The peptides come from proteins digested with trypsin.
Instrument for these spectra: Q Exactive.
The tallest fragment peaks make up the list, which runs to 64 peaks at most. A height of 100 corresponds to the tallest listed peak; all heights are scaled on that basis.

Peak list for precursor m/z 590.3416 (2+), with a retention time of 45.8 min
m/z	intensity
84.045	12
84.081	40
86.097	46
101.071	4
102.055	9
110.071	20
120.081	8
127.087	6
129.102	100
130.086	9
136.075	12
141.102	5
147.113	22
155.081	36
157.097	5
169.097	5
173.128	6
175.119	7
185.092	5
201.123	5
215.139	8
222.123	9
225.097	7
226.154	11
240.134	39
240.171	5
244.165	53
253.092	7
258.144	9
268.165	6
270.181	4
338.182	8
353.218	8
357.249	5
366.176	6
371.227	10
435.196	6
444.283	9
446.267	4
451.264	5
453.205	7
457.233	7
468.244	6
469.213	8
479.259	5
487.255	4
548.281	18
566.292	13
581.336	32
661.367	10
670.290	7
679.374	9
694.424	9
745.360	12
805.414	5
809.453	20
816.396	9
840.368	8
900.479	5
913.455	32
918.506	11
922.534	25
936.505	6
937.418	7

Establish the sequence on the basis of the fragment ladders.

Neutral mass 1178.669 Da (precursor m/z 590.3416, 2+).

The y series is read from the C-terminus and starts from water plus a proton (19.018):
y1 147.113: +128.095 = K
y2 244.165: +97.052 = P
y3 357.249: +113.084 = L/I
y4 444.283: +87.034 = S
y5 581.336: +137.053 = H
y6 694.424: +113.088 = L/I
y7 809.453: +115.029 = D
y8 922.534: +113.081 = L/I
The whole peptide (MH+) lies 257.14 above the last y ion, matching a gap that may be E + K, or R + T (this step gives no order)

b series from the N-terminal end, starting value H+ (1.007):
b2 258.144: +257.137 = a gap that may be E + K, or R + T (this step gives no order)
b3 371.227: +113.083 = L/I
b 936.505: +565.278 = a gap, left open
How far from the last b ion to MH+ minus water? 225.16 = a gap that may be K + P (this step gives no order)

These steps get as far as <gap 257.137>LDLHSLPK, leaving the gaps open. L = Leu or Ile.

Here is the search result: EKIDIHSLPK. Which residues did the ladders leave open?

257.137: EK, 257.138 by calculation
Calculated mass 1178.666 Da; observed 1178.669 Da.

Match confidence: 99%
Marked peaks:
Imm-E-H2O 84.045
Imm-K-NH3 84.081
Imm-L/I 86.097
a1 102.055
Imm-H 110.071
y1-H2O 129.102
y1-NH3 130.086
y1 147.113
internal SL-CO 173.128
internal SL 201.123
internal HS 225.097
y2-H2O 226.154
b2-H2O 240.134
y2 244.165
b2 258.144
internal IHS 338.182
b3-H2O 353.218
y3 357.249
internal DIH 366.176
b3 371.227
y4 444.283
internal IHSL 451.264
internal DIHS 453.205
b4-H2O 468.244
internal IDIH 479.259
y5 581.336
y6 694.424
b7-H2O 805.414
y7 809.453
b8-H2O 918.506
y8 922.534
b8 936.505